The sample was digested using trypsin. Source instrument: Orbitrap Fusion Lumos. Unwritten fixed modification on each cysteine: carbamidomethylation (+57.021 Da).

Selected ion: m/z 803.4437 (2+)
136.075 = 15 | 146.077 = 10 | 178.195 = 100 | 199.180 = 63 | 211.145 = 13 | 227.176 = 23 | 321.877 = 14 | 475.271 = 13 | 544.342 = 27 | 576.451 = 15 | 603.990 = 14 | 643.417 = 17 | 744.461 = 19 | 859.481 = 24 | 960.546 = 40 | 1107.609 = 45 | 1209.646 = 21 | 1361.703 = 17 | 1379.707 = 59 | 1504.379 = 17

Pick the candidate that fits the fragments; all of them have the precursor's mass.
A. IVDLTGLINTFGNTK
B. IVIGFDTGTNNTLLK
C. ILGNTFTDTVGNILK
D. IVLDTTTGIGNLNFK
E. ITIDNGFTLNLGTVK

C, which is ILGNTFTDTVGNILK.

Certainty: near certain, 99%
Marked peaks: 199.180: a_2, 227.176: b_2, 544.342: y_5, 643.417: y_6, 744.461: y_7, 859.481: y_8, 960.546: y_9, 1107.609: y_10, 1361.703: y_13-H2O, 1379.707: y_13